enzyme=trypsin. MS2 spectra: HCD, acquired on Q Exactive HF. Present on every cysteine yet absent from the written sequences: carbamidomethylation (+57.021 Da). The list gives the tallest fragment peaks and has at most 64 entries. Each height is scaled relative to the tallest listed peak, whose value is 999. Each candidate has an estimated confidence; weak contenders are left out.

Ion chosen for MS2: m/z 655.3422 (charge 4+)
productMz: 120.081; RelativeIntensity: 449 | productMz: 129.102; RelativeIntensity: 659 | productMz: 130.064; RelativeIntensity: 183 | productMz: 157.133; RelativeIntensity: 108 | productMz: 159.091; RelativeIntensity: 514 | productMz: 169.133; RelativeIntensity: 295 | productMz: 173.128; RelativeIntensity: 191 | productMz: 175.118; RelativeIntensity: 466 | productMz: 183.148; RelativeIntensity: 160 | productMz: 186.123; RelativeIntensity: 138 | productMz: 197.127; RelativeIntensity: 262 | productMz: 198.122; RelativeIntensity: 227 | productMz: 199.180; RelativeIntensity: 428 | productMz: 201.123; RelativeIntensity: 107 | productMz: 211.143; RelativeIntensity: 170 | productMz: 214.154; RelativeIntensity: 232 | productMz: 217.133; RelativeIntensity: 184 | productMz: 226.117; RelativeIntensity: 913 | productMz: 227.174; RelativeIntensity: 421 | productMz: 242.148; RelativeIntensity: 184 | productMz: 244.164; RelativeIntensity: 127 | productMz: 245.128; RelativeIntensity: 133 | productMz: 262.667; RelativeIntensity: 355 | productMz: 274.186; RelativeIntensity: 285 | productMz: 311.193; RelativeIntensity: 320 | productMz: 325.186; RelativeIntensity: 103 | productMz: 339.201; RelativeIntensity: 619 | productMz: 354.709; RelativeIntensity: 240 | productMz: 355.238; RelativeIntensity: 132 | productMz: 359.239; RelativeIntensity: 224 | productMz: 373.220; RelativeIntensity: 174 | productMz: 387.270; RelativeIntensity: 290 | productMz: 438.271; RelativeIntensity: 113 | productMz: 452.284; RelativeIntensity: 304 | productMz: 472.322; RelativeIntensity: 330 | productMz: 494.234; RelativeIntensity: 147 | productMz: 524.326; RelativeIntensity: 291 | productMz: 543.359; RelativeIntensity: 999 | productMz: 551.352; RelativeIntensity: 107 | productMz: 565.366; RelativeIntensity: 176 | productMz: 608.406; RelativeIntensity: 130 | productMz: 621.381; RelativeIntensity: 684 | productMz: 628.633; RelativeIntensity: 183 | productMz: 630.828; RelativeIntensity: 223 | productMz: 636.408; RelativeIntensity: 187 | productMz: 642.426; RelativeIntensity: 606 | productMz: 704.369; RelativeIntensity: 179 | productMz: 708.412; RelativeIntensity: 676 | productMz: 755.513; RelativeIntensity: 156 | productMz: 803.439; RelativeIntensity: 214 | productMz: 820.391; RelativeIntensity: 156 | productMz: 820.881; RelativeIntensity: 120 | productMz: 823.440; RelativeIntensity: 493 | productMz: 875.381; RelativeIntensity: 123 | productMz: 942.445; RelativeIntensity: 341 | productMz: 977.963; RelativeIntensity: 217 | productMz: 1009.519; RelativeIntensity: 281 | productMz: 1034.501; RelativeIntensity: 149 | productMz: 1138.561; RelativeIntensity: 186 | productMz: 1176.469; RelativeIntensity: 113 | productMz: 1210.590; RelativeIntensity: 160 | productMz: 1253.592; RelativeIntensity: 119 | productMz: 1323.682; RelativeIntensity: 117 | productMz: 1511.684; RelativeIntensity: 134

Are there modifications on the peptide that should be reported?
Negative.

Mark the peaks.
ion	m/z
y1 +R	175.118
y2 +V	274.186
y3 +I	387.270
y4 +H	524.326
y4++	262.667
y5 +P	621.381
y5++	311.193
y6 +S	708.412
y6++	354.709
y7 +D	823.440
y8 +W	1009.519
y9 +E	1138.561
y10 +D	1253.592
y12 +EE	1511.684
y13++ +K	820.391
y15++ +PF	942.445
y15+++	628.633
y16++ +A	977.963
y17++ +I	1034.501
b2 +VP	197.127
b3 +Q	325.186
b4 +L	438.271
b5 +L	551.352
a2	169.133
int PQ-CO	198.122
int LL-CO	199.180
int QL-CO	214.154
int PF-CO	217.133
int PQ	226.117
int LL	227.174
int QL	242.148
int PF	245.128
int PQL	339.201
int PFK	373.220
int PQLL	452.284
int PQLLI	565.366
int PQLLIA	636.408
imm F	120.081
imm W	159.091

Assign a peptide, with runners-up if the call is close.
VPQLLIAPFKEEDEWDSPHIVR - confident

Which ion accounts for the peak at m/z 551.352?
It is b5 at m/z 551.352: the first 5 residues (VPQLL), charge 1+.

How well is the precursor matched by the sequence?
We calculate m/z 655.3458, so the error is -5.5 ppm.

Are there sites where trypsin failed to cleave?
Missed sites: 1, after K10.

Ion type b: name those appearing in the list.
b2, b3, b4 and b5.